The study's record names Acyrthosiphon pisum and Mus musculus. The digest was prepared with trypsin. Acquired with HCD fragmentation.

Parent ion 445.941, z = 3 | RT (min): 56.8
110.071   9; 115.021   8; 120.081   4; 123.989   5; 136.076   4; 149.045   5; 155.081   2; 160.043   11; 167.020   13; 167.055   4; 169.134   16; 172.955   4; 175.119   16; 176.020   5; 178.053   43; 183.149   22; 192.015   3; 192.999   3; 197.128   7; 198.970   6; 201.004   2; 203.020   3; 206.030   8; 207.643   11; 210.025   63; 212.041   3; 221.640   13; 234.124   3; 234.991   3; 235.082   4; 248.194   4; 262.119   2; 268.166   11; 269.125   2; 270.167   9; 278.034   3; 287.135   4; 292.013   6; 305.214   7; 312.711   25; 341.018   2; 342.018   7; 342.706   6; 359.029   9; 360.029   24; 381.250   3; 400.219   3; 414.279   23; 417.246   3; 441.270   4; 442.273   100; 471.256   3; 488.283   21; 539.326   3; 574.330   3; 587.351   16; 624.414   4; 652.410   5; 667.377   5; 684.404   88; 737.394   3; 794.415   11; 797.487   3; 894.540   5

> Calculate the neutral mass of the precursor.
Multiplying (m/z − 1.00728) by 3 gives a neutral mass of 1334.801 Da.

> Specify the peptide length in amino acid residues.
Its length is 9 residues.

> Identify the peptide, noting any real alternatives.
(tmtpro)-HPLPVALER
Conf.: near certain
Not ruled out: none

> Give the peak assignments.
immonium H at 110.071; internal-PV-CO at 169.134; y1 at 175.119; internal-PV at 197.128; b1^2+ at 221.640; internal-PVA at 268.166; b2^2+ at 270.167; y2-NH3 at 287.135; whole tag at 305.214; y6^2+ at 342.706; internal-LPVA at 381.250; y3-NH3 at 400.219; a1 at 414.279; y3 at 417.246; b1 at 442.273; y4-NH3 at 471.256; y4 at 488.283; b2 at 539.326; y5 at 587.351; a3 at 624.414; b3 at 652.410; y6-NH3 at 667.377; y6 at 684.404; y7 at 797.487; y8 at 894.540

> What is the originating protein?
Ornithine aminotransferase, mitochondrial (Oat, P29758, Mus musculus), residues 56 to 64.

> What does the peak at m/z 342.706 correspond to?
The peak at m/z 342.706 is y6^2+: the last 6 residues (PVALER), charge 2+.